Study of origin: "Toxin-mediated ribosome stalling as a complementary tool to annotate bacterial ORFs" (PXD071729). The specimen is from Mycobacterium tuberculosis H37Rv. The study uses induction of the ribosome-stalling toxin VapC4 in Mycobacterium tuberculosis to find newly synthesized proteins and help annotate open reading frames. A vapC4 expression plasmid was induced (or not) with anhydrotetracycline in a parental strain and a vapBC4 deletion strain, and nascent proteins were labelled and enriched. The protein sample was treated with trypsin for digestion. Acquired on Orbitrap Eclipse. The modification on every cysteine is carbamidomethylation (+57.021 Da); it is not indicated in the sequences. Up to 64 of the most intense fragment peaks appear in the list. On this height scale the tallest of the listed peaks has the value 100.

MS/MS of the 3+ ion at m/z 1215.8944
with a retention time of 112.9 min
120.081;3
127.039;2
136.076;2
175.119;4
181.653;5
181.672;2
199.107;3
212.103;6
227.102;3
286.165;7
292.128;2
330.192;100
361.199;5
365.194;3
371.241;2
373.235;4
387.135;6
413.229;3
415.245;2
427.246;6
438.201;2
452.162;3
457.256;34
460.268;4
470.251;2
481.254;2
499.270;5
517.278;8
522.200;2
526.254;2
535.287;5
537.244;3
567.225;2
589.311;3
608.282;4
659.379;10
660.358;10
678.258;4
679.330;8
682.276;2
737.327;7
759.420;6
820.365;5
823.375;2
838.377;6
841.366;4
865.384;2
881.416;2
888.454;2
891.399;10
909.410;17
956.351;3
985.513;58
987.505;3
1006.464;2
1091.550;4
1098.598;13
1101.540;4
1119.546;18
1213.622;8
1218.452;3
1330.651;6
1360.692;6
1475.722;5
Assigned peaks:
ion	m/z
y8	985.51
b11	1119.55
b9	909.41
y9	1098.60
b9-H2O	891.40
y10	1213.62
b7	737.33
y11	1360.69
b13	1330.65
int. PEC	387.14
int. PN	212.10
y6	759.42
b8	838.38
b8-H2O	820.37
y12	1475.72
y2	361.20
int. PECYQ	678.26
y3	460.27
a11	1091.55
y1	175.12
b11-H2O	1101.54
b6	608.28
y4	589.31
int. PE	227.10
b3	365.19
immonium F	120.08
b5	537.24
int. CYQ	452.16
int. PE-CO	199.11
y7	888.45
a9	881.42
int. PNPE	438.20
int. YQ	292.13
immonium Y	136.08
int. PEVAE	526.25
b10	1006.46
Candidate: VQHGDAETAPLPNPECYQYDFDIPEVAEVWR
Estimated confidence: 0.99
Modifications: only the fixed ones; Calculated mass: 3644.6518 Da; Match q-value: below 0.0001; Protein's organism: Mycobacterium tuberculosis